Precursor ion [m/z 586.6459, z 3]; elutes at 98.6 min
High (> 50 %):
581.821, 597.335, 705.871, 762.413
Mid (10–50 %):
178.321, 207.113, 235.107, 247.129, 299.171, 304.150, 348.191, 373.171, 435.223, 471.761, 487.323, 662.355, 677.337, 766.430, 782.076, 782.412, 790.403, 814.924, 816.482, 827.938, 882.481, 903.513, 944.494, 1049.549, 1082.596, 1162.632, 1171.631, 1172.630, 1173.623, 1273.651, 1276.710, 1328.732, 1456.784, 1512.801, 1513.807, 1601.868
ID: SFISPVPHLSFVQGDK (0.99)
Elemental formula: C82H124N20O23 | Calculated mass: 1756.9148 Da | Error: +0.6 ppm | Intensity explained: 52% | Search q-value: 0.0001 | Neutral mass: 1756.916 Da | Order taken from the database: P5-H8, L9-S10, F11-V12
Ion assignments:
m/z 207.113: a2
m/z 235.107: b2
m/z 247.129: z2+H
m/z 304.150: z3+H
m/z 348.191: b3
m/z 435.223: b4
m/z 662.355: y12++
m/z 677.337: z6
m/z 705.871: y13++
m/z 762.413: y14++
m/z 814.924: c15++
m/z 827.938: z15++
m/z 882.481: c8
m/z 1082.596: c10
m/z 1328.732: c12
m/z 1456.784: c13
m/z 1512.801: c14-H
m/z 1513.807: c14

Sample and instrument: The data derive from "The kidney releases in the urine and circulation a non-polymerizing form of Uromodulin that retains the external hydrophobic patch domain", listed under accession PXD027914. The sample: organism: Homo sapiens; method: Orbitrap Fusion Lumos, trypsin digest, EThcD. Digestion of the proteins employed trypsin. Spectra were acquired by EThcD fragmentation.